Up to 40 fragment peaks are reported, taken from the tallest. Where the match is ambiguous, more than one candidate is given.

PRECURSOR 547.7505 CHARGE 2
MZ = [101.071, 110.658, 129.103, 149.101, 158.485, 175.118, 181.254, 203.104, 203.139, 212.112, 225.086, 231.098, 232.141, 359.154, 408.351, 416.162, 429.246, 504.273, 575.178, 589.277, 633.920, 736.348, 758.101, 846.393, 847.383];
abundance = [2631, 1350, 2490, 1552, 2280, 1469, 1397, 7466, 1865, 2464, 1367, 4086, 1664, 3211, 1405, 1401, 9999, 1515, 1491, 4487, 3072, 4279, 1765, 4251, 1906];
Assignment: TEQFC(cam)PNAK (high, 99%)
Chemical formula: C46H71N13O16S | Monoisotopic mass: 1093.4862 Da | Mass error: +0.2 ppm | Share of listed intensity explained: 57% | Cleavages seen: 4 of 8 | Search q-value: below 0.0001 | Precursor neutral mass: 1093.486 Da | Residues the ladder does not order: T1-E2, P6-K9
Identified fragments: imm. Q at 101.071, y1-H2O at 129.103, a2 at 203.104, b2 at 231.098, b3 at 359.154, y4 at 429.246, y5 at 589.277, y6 at 736.348, y7-NH3 at 847.383

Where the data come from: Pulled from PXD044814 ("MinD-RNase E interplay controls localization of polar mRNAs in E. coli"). Derived from Escherichia coli. Experimental condition: strain: chi1488 (minicell-producing); material: minicells (cell poles); extract: anti-GFP pull-down of MS2-GFP-bound RNA, on-bead tryptic digest. Digest: trypsin. The data come from Q Exactive Plus. The peak lists were processed by MaxQuant, which moves fragments of known charge to their 1+ m/z.